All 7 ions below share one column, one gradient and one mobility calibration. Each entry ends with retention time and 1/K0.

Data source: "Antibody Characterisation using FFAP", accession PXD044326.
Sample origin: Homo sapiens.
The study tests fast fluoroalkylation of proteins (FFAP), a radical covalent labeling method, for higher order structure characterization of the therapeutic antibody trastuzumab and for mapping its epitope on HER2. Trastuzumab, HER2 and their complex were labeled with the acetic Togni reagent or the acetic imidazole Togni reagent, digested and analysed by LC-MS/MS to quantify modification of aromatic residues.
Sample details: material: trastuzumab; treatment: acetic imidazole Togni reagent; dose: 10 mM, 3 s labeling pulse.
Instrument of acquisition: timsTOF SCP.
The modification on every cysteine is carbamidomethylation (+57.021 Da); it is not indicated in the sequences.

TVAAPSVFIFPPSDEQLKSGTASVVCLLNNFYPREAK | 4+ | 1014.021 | 50.3 min | 1.083
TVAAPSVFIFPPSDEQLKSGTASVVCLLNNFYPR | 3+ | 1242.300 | 51.6 min | 1.176
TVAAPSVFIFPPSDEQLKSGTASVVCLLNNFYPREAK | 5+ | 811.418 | 50.3 min | 1.001
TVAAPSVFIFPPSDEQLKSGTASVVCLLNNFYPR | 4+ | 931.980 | 51.6 min | 1.094
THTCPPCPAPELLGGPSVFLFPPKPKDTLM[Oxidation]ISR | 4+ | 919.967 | 41.7 min | 1.080
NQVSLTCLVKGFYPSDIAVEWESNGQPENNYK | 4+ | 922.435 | 45.3 min | 0.951
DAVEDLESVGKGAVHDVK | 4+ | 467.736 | 32.1 min | 0.788